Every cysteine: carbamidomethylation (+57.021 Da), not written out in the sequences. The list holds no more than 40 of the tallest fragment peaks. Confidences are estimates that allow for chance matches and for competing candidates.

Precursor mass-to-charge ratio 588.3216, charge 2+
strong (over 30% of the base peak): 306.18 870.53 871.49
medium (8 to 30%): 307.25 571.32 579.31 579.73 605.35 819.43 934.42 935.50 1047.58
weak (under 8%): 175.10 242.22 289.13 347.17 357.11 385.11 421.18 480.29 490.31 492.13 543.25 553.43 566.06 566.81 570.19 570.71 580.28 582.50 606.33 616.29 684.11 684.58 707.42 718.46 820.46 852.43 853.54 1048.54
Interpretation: KIDTILADMR
P(correct): 99%
Modifications: none
Elemental formula: C50H90N14O16S
Calculated mass: 1174.6380 Da
Intensity explained: 81%
Cleavages seen: 9 of 9
Source protein: CSC1/OSCA1-like cytosolic domain-containing protein (AB1Y20_010460, A0AB34IPL9)
Organism: Prymnesium parvum
Marked peaks:
m/z 175.10: y(1)
m/z 306.18: y(2)
m/z 421.18: y(3)
m/z 492.13: y(4)
m/z 605.35: y(5)
m/z 718.46: y(6)
m/z 819.43: y(7)
m/z 934.42: y(8)
m/z 1047.58: y(9)
m/z 242.22: b(2)
m/z 357.11: b(3)
m/z 571.32: b(5)
m/z 684.58: b(6)
m/z 870.53: b(8)
m/z 289.13: y(2)-NH3
m/z 553.43: b(5)-H2O
m/z 852.43: b(8)-H2O
m/z 853.54: b(8)-NH3
m/z 579.31: prec-H2O^2+
m/z 606.33: y(5) isotope
m/z 820.46: y(7) isotope
m/z 871.49: b(8) isotope
m/z 935.50: y(8) isotope
m/z 1048.54: y(9) isotope

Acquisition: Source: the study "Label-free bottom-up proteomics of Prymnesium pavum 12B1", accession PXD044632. Derived from Prymnesium parvum. The digestion used trypsin. Instrument and fragmentation method: Orbitrap Fusion, CID. Fragment tolerance: 0.5 m/z.